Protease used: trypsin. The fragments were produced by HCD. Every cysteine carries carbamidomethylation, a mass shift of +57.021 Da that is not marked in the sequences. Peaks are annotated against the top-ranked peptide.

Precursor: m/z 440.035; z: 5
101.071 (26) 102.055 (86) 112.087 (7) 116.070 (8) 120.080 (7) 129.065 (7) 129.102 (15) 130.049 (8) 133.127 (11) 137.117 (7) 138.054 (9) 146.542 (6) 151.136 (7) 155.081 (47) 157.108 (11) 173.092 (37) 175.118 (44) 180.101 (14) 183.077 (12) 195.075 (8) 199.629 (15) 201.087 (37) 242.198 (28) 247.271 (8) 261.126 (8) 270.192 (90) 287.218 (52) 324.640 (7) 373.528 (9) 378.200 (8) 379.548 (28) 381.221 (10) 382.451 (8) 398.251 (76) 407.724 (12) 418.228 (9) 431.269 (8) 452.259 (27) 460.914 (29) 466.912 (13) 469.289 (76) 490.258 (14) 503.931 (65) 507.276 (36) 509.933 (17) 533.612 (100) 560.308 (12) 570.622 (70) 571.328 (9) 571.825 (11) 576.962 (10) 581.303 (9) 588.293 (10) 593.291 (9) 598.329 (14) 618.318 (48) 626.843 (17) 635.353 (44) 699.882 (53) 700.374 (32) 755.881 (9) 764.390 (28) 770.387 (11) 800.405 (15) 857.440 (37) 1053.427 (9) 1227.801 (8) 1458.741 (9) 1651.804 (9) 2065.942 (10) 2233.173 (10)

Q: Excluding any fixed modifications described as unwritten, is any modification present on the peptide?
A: None to report.

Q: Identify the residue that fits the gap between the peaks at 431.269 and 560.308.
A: Taking the difference yields 129.039, in agreement with glutamate (E), residue mass 129.043.

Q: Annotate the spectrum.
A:
- 175.118: y1 +R
- 431.269: y3 +QK
- 560.308: y4 +E
- 857.440: y7 +PAE
- 507.276: y8++ +R
- 571.328: y9++ +K
- 381.221: y9+++
- 635.353: y10++ +Q
- 699.882: y11++ +E
- 466.912: y11+++
- 764.390: y12++ +E
- 509.933: y12+++
- 533.612: y13+++ +A
- 270.192: b2 +RL
- 398.251: b3 +Q
- 199.629: b3++
- 469.289: b4 +A
- 598.329: b5 +E
- 157.108: y1-H2O
- 626.843: y10-NH3++
- 755.881: y12-NH3++
- 452.259: b4-NH3
- 581.303: b5-NH3
- 242.198: a2
- 173.092: internal AE-CO
- 183.077: internal AE-H2O
- 201.087: internal AE
- 101.071: Q immonium
- 102.055: E immonium
- 112.087: R-NH3 immonium
- 571.825: y9++ isotope

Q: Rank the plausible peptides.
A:
1) RLQAEAEEQKRPAEEQKR (confidence 99%)

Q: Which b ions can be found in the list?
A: b2, b3, b4 and b5.

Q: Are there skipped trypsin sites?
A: Missed sites: 3, after R1, K10 and K17.

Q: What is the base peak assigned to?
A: m/z 533.612 corresponds to y13+++, i.e. the last 13 residues (AEEQKRPAEEQKR), charge 3+.